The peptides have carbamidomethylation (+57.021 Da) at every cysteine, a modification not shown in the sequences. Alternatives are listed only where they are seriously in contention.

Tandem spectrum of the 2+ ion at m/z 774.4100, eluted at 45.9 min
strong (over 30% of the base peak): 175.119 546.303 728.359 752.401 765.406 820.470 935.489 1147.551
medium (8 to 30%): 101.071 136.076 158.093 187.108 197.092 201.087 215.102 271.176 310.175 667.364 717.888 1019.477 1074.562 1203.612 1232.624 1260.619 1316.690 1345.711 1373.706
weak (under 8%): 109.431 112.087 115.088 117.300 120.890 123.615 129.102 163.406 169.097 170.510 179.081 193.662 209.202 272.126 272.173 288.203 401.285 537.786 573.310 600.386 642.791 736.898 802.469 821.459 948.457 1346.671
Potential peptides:
- (+42.01)-ATIERDGYAQILR (high)
Calculated monoisotopic mass: 1546.8104 Da
Mass error: -3.2 ppm
Explained intensity: 82%
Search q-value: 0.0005
Protein match: Aconitate hydratase, mitochondrial (ACO2, Q99798)
Location: 425-437
Measured neutral mass: 1546.805 Da
Stretches of unproven order: I3-E4, G7-Y8
Matched peaks:
- y1, 175.119
- y2, 288.203
- y3, 401.285
- y5, 600.386
- y7, 820.470
- y8, 935.489
- y9²⁺, 546.303
- y11²⁺, 667.364
- y12²⁺, 717.888
- b2, 215.102
- b6, 728.359
- b9, 1019.477
- b10, 1147.551
- b11, 1260.619
- b12, 1373.706
- y1-NH3, 158.093
- y2-NH3, 271.176
- y9-NH3, 1074.562
- y9-NH3²⁺, 537.786
- y10-NH3, 1203.612
- y11-NH3, 1316.690
- b2-H2O, 197.092
- b3-H2O, 310.175
- a2, 187.108
- a11, 1232.624
- a12, 1345.711
- p-H2O²⁺, 765.406
- imm(Q), 101.071
- imm(R-NH3), 112.087
- imm(Y), 136.076

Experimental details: The biological material was derived from Homo sapiens. The sample: run type: fraction series; material: kidney cortex biopsy, pooled; fraction: gel slice 09. The peptides result from digestion with trypsin. The experiment used Q Exactive HF as its mass spectrometer.